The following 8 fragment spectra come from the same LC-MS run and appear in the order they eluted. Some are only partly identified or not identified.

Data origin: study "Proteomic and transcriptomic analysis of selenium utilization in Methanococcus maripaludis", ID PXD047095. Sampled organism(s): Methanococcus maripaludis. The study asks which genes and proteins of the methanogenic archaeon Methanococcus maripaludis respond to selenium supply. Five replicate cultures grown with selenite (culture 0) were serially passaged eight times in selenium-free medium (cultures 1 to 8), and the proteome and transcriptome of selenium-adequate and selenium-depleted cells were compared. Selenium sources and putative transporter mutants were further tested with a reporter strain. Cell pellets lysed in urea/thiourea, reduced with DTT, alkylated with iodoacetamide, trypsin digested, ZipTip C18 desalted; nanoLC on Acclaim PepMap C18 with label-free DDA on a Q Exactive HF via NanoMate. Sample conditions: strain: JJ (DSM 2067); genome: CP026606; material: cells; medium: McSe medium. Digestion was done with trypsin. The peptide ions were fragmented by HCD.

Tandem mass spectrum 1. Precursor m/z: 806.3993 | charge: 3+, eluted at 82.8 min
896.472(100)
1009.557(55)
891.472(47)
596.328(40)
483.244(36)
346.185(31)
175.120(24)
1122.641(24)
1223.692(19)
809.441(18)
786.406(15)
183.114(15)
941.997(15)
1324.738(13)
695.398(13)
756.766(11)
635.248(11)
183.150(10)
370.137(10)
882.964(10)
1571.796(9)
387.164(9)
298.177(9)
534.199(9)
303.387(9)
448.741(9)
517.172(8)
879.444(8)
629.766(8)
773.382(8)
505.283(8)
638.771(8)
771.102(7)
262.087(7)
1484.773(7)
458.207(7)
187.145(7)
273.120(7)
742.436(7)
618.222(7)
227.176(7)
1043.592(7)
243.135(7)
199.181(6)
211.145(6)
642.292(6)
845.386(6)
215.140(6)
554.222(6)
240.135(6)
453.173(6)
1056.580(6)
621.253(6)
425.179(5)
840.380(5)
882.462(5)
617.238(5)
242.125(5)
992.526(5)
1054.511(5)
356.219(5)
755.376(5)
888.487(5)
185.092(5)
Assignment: TGNNM(+15.99)TPLSC(+57.02)TTLISNVLHGNR with an M+1 precursor - 0.99
Ions assigned:
| m/z | ion |
|---|---|
| 175.120 | y1 |
| 346.185 | y3 |
| 483.244 | y4 |
| 242.125 | y4^2 |
| 596.328 | y5 |
| 695.398 | y6 |
| 809.441 | y7 |
| 896.472 | y8 |
| 448.741 | y8^2 |
| 1009.557 | y9 |
| 505.283 | y9^2 |
| 1122.641 | y10 |
| 1223.692 | y11 |
| 1324.738 | y12 |
| 1484.773 | y13 |
| 1571.796 | y14 |
| 786.406 | y14^2 |
| 891.472 | y16^2 |
| 941.997 | y17^2 |
| 273.120 | b3 |
| 387.164 | b4 |
| 534.199 | b5 |
| 635.248 | b6 |
| 845.386 | b8 |
| 879.444 | y8-NH3 |
| 992.526 | y9-NH3 |
| 882.462 | y16-H2O^2 |
| 882.964 | y16-NH3^2 |
| 370.137 | b4-NH3 |
| 517.172 | b5-NH3 |
| 617.238 | b6-H2O |
| 618.222 | b6-NH3 |
| 183.150 | int. PL-CO |
| 187.145 | int. TL-CO |
| 199.181 | int. LI-CO |
| 211.145 | int. PL |
| 215.140 | int. TL |
| 227.176 | int. LI |
| 262.087 | int. NM(+15.99) |
| 298.177 | int. PLS |
| 458.207 | int. PLSC(+57.02) |

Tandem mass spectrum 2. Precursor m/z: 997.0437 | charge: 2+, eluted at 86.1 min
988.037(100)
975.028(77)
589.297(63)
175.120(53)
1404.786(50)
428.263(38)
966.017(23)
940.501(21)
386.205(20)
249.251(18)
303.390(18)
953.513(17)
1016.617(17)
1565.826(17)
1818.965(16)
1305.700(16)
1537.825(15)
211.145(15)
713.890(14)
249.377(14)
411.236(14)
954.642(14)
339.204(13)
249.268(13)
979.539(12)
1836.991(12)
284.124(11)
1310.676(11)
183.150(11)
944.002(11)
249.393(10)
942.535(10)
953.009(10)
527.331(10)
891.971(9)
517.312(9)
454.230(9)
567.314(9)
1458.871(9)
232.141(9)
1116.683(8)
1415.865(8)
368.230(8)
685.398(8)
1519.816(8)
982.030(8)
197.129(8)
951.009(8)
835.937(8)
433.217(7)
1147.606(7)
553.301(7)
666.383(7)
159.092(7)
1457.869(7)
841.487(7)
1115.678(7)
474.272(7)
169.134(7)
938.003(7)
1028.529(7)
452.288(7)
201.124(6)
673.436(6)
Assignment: LPIQDVYSITGVGTVPVGR with a sodium ion in place of a proton (+21.982 Da); the site is not settled - 0.90
Ions assigned:
| m/z | ion |
|---|---|
| 175.120 | y1 |
| 232.141 | y2 |
| 428.263 | y4 |
| 527.331 | y5 |
| 685.398 | y7 |
| 841.487 | y9 |
| 942.535 | y10 |
| 1404.786 | y14 |
| 891.971 | y17^2 |
| 940.501 | y18^2 |
| 211.145 | b2 |
| 452.288 | b4 |
| 589.297 | b5 |
| 1565.826 | b15 |
| 1818.965 | b18 |
| 411.236 | y4-NH3 |
| 183.150 | a2 |
| 1537.825 | a15 |
| 988.037 | parent-H2O^2 |
| 169.134 | int. VP-CO |
| 197.129 | int. VP |
| 201.124 | int. SI |
| 339.204 | int. PIQ |

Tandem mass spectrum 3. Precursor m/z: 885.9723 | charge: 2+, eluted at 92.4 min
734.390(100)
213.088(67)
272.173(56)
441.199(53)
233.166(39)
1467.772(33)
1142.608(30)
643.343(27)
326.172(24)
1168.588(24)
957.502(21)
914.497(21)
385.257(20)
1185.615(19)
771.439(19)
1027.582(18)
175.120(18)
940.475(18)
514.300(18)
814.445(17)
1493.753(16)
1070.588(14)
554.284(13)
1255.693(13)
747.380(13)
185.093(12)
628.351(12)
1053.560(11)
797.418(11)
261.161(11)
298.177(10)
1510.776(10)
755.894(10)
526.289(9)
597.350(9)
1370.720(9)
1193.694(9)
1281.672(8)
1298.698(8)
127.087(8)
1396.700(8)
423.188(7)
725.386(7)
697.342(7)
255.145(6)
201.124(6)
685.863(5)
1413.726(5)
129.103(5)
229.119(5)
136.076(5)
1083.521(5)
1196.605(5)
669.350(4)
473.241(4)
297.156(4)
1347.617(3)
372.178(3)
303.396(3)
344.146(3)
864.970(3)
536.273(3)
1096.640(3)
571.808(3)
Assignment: FLPDIDLE(+57.02)KEEIPR - 0.75
Ions assigned:
| m/z | ion |
|---|---|
| 175.120 | y1 |
| 272.173 | y2 |
| 385.257 | y3 |
| 514.300 | y4 |
| 643.343 | y5 |
| 771.439 | y6 |
| 957.502 | y7 |
| 1070.588 | y8 |
| 1185.615 | y9 |
| 1298.698 | y10 |
| 1413.726 | y11 |
| 1510.776 | y12 |
| 755.894 | y12^2 |
| 261.161 | b2 |
| 473.241 | b4 |
| 814.445 | b7 |
| 255.145 | y2-NH3 |
| 940.475 | y7-NH3 |
| 1053.560 | y8-NH3 |
| 1168.588 | y9-NH3 |
| 1281.672 | y10-NH3 |
| 1396.700 | y11-NH3 |
| 1493.753 | y12-NH3 |
| 747.380 | y12-NH3^2 |
| 233.166 | a2 |
| 185.093 | int. PD-CO |
| 201.124 | int. DI-CO |
| 213.088 | int. PD |
| 229.119 | int. DI |
| 326.172 | int. LPD |
| 344.146 | int. DID |
| 372.178 | int. EEI |
| 441.199 | int. PDID |
| 554.284 | int. PDIDL |

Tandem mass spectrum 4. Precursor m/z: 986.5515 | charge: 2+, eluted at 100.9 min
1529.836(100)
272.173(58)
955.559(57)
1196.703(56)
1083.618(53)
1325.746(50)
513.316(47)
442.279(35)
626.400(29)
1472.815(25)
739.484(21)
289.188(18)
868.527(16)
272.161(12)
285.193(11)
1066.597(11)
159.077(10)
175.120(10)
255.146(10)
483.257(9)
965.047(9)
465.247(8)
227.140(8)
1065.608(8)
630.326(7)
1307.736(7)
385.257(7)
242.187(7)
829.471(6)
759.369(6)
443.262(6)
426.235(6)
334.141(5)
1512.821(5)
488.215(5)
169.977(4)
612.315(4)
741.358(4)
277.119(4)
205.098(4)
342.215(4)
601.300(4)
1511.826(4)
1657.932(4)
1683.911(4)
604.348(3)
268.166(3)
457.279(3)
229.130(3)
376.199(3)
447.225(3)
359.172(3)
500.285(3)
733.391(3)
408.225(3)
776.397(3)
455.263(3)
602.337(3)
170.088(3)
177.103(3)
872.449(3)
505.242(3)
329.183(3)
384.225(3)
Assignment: SALK(+43.01)GFELQSEIIAGIPR - 0.90
Ions assigned:
| m/z | ion |
|---|---|
| 175.120 | y1 |
| 272.173 | y2 |
| 385.257 | y3 |
| 442.279 | y4 |
| 513.316 | y5 |
| 626.400 | y6 |
| 739.484 | y7 |
| 868.527 | y8 |
| 955.559 | y9 |
| 1083.618 | y10 |
| 1196.703 | y11 |
| 1325.746 | y12 |
| 1472.815 | y13 |
| 1529.836 | y14 |
| 159.077 | b2 |
| 272.161 | b3 |
| 443.262 | b4 |
| 500.285 | b5 |
| 776.397 | b7 |
| 255.146 | y2-NH3 |
| 1065.608 | y10-H2O |
| 1066.597 | y10-NH3 |
| 1307.736 | y12-H2O |
| 1511.826 | y14-H2O |
| 426.235 | b4-NH3 |
| 483.257 | b5-NH3 |
| 630.326 | b6-NH3 |
| 759.369 | b7-NH3 |
| 872.449 | b8-NH3 |
| 1512.821 | b14-H2O |
| 1683.911 | b16-NH3 |
| 177.103 | int. GF-CO |
| 205.098 | int. GF |
| 229.130 | int. K(+43.01)G |
| 268.166 | int. GIP |
| 277.119 | int. FE |
| 285.193 | int. LK(+43.01) |
| 329.183 | int. LQS |
| 334.141 | int. GFE |
| 342.215 | int. LK(+43.01)G |
| 376.199 | int. K(+43.01)GF |
| 447.225 | int. GFEL |
| 505.242 | int. K(+43.01)GFE |

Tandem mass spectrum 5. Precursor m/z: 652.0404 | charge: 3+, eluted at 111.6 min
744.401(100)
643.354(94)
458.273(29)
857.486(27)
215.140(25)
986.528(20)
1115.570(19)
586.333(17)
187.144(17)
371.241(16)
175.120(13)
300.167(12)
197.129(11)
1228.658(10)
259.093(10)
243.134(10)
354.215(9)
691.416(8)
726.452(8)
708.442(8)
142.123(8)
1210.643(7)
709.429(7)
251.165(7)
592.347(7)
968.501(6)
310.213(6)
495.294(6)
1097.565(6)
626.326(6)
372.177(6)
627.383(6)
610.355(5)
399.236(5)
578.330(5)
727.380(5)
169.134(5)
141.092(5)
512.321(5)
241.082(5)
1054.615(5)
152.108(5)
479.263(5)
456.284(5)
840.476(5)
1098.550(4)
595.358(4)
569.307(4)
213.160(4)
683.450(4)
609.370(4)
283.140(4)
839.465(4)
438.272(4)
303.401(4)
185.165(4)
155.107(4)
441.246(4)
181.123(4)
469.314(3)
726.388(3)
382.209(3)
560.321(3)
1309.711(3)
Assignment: LTIGAK(+43.01)VIEELTGQSPVR - 0.90
Ions assigned:
| m/z | ion |
|---|---|
| 175.120 | y1 |
| 371.241 | y3 |
| 458.273 | y4 |
| 586.333 | y5 |
| 643.354 | y6 |
| 744.401 | y7 |
| 857.486 | y8 |
| 986.528 | y9 |
| 1115.570 | y10 |
| 1228.658 | y11 |
| 215.140 | b2 |
| 456.284 | b5 |
| 627.383 | b6 |
| 726.452 | b7 |
| 354.215 | y3-NH3 |
| 441.246 | y4-NH3 |
| 569.307 | y5-NH3 |
| 626.326 | y6-NH3 |
| 726.388 | y7-H2O |
| 727.380 | y7-NH3 |
| 1097.565 | y10-H2O |
| 1098.550 | y10-NH3 |
| 1210.643 | y11-H2O |
| 1309.711 | y12-H2O |
| 197.129 | b2-H2O |
| 310.213 | b3-H2O |
| 438.272 | b5-H2O |
| 609.370 | b6-H2O |
| 610.355 | b6-NH3 |
| 708.442 | b7-H2O |
| 709.429 | b7-NH3 |
| 187.144 | a2 |
| 185.165 | int. VI-CO |
| 213.160 | int. VI |
| 241.082 | int. EE-H2O |
| 243.134 | int. IE |
| 259.093 | int. EE |
| 300.167 | int. GAK(+43.01) |
| 372.177 | int. IEE |
| 399.236 | int. GAK(+43.01)V |

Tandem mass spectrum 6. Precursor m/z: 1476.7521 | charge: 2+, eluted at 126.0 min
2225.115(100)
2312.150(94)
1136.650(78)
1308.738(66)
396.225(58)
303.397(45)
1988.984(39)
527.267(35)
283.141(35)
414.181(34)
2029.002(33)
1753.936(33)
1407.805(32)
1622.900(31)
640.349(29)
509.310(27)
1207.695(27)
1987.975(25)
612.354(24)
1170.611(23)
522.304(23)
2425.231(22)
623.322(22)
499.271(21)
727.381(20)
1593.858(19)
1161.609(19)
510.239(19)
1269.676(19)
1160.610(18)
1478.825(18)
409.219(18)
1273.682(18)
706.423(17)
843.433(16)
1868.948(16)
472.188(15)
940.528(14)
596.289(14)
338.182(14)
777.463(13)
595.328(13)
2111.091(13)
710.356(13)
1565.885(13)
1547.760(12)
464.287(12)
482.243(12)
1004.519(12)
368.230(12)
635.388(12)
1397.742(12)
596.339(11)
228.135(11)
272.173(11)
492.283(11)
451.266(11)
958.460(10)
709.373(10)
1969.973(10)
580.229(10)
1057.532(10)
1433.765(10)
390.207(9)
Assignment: MPANLISPVC(+57.02)DMGSAVTAPVYAAILAYR with an M+1 precursor - 0.99
Ions assigned:
| m/z | ion |
|---|---|
| 338.182 | y2 |
| 409.219 | y3 |
| 522.304 | y4 |
| 635.388 | y5 |
| 706.423 | y6 |
| 777.463 | y7 |
| 940.528 | y8 |
| 1136.650 | y10 |
| 1207.695 | y11 |
| 1308.738 | y12 |
| 1407.805 | y13 |
| 1478.825 | y14 |
| 1565.885 | y15 |
| 1622.900 | y16 |
| 1753.936 | y17 |
| 1868.948 | y18 |
| 2029.002 | y19 |
| 2225.115 | y21 |
| 2312.150 | y22 |
| 2425.231 | y23 |
| 1269.676 | y24^2 |
| 414.181 | b4 |
| 527.267 | b5 |
| 640.349 | b6 |
| 727.381 | b7 |
| 510.239 | b5-NH3 |
| 623.322 | b6-NH3 |
| 709.373 | b7-H2O |
| 710.356 | b7-NH3 |
| 499.271 | a5 |
| 612.354 | a6 |
| 228.135 | int. NL |
| 283.141 | int. PAN |
| 396.225 | int. PANL |
| 472.188 | int. PVC(+57.02)D |
| 509.310 | int. PANLI |
| 596.339 | int. PANLIS |

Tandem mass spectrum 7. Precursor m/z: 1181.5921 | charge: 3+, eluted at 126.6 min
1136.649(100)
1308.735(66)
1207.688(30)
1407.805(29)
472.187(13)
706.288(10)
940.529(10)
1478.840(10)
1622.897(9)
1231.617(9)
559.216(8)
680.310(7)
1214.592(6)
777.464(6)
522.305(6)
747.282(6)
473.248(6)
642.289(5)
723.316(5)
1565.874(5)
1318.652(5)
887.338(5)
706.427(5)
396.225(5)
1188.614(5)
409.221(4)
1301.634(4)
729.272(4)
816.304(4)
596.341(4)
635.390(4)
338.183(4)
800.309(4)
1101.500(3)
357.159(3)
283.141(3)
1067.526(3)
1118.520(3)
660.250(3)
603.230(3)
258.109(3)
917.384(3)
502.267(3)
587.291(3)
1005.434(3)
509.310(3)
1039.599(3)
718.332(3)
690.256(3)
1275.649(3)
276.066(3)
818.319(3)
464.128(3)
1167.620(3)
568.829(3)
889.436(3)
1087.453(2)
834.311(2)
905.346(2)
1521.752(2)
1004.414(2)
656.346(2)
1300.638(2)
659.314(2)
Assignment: GEAFK(+43.01)M(+15.99)PANLISPVC(+57.02)DMGSAVTAPVYAAILAYR - 0.90
Ions assigned:
| m/z | ion |
|---|---|
| 338.183 | y2 |
| 409.221 | y3 |
| 522.305 | y4 |
| 635.390 | y5 |
| 706.427 | y6 |
| 777.464 | y7 |
| 940.529 | y8 |
| 1039.599 | y9 |
| 1136.649 | y10 |
| 568.829 | y10^2 |
| 1207.688 | y11 |
| 1308.735 | y12 |
| 1407.805 | y13 |
| 1478.840 | y14 |
| 1565.874 | y15 |
| 1622.897 | y16 |
| 258.109 | b3 |
| 723.316 | b6 |
| 1231.617 | b11 |
| 1318.652 | b12 |
| 659.314 | b6-CH4SO |
| 706.288 | b6-NH3 |
| 1101.500 | b10-NH3 |
| 1167.620 | b11-CH4SO |
| 1214.592 | b11-NH3 |
| 1300.638 | b12-H2O |
| 1301.634 | b12-NH3 |
| 276.066 | int. C(+57.02)D |
| 283.141 | int. PAN |
| 357.159 | int. PVC(+57.02) |
| 396.225 | int. PANL |
| 464.128 | int. C(+57.02)DMG |
| 472.187 | int. PVC(+57.02)D |
| 502.267 | int. PVYAA |
| 509.310 | int. PANLI |
| 596.341 | int. PANLIS |
| 603.230 | int. PVC(+57.02)DM |
| 660.250 | int. PVC(+57.02)DMG |

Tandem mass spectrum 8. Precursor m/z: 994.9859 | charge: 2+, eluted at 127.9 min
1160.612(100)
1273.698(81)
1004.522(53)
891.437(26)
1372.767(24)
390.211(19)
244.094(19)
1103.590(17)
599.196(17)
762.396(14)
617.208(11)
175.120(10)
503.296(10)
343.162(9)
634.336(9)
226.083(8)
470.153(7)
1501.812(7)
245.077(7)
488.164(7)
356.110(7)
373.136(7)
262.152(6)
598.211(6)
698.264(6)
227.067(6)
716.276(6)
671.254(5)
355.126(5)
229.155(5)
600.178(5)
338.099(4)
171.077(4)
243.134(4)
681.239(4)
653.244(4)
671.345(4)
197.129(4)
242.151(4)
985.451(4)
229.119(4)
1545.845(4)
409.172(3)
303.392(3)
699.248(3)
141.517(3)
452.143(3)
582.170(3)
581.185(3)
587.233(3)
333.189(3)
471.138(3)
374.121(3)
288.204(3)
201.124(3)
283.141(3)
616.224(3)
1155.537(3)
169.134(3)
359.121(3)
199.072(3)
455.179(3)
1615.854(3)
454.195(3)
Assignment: ENEN(+0.98)EVLGVIEQMLGASR - 0.75; alternatively EN(+0.98)ENEVLGVIEQMLGASR - 0.20
Ions assigned (top candidate):
| m/z | ion |
|---|---|
| 175.120 | y1 |
| 262.152 | y2 |
| 333.189 | y3 |
| 390.211 | y4 |
| 503.296 | y5 |
| 634.336 | y6 |
| 762.396 | y7 |
| 891.437 | y8 |
| 1004.522 | y9 |
| 1103.590 | y10 |
| 1160.612 | y11 |
| 1273.698 | y12 |
| 1372.767 | y13 |
| 1501.812 | y14 |
| 244.094 | b2 |
| 373.136 | b3 |
| 488.164 | b4 |
| 617.208 | b5 |
| 716.276 | b6 |
| 985.451 | b9 |
| 226.083 | b2-H2O |
| 227.067 | b2-NH3 |
| 355.126 | b3-H2O |
| 356.110 | b3-NH3 |
| 470.153 | b4-H2O |
| 471.138 | b4-NH3 |
| 599.196 | b5-H2O |
| 600.178 | b5-NH3 |
| 698.264 | b6-H2O |
| 699.248 | b6-NH3 |
| 201.124 | int. EV-CO |
| 229.119 | int. EV |
| 242.151 | int. LGA |
| 243.134 | int. IE |
| 245.077 | int. EN(+0.98) |
| 359.121 | int. NEN(+0.98) |
| 374.121 | int. EN(+0.98)E |